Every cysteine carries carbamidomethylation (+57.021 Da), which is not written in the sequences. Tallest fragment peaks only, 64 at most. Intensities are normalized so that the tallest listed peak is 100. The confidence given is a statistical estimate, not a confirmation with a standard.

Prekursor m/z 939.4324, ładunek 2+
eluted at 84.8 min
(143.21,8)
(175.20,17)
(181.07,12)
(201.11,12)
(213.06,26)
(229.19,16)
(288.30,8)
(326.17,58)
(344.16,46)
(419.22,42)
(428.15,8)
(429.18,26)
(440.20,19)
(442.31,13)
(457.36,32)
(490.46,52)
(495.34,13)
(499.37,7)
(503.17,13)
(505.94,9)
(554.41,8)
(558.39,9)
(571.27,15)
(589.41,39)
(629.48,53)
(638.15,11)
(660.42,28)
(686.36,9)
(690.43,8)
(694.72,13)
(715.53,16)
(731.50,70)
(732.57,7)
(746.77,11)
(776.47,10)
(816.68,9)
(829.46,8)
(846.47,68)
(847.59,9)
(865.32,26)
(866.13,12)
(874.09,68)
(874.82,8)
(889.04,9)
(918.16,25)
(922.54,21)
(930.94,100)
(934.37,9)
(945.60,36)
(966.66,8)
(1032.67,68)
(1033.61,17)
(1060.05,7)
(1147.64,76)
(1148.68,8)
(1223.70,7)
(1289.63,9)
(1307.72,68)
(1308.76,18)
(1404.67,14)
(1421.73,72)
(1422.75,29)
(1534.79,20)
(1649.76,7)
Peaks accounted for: 175.20 y1 +R, 288.30 y2 +I, 419.22 y3 +M, 490.46 y4 +A, 589.41 y5 +V, 660.42 y6 +A, 731.50 y7 +A, 945.60 y9 +VD, 1032.67 y10 +S, 1147.64 y11 +D, 1307.72 y12 +C, 1421.73 y13 +N, 1534.79 y14 +L, 1649.76 y15 +D, 874.09 y16^2 +P, 229.19 b2 +MP, 344.16 b3 +D, 457.36 b4 +L, 571.27 b5 +N, 1289.63 b12, 1404.67 y13-NH3, 816.68 y15-H2O^2, 326.17 b3-H2O, 554.41 b5-NH3, 201.11 a2, 829.46 y8-NH3 or b7-NH3, 846.47 y8 or b7, 732.57 y7 M+1, 1033.61 y10 M+1, 1148.68 y11 M+1, 1308.76 y12 M+1, 1422.75 y13 M+1
Potential peptides: {"MPDLNCDSVDAAVAMIR": "99%"}
Mods: only the fixed ones
Chemical formula: C76H128N22O27S3
Theoretical neutral mass: 1876.8481 Da
Mass error: +1.1 ppm
Bonds covered: 15 of 16
Protein match: Large ribosomal subunit protein uL11 (rplK, A9W8M0)
Species: Methylorubrum extorquens
Measured neutral mass: 1876.850 Da

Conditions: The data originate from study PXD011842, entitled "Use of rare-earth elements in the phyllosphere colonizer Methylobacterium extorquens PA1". The sample was taken from Methylorubrum extorquens PA1. Protein digestion was performed with trypsin. Setup: Orbitrap Fusion, HCD. Expect fragment mass errors of up to 0.5 m/z.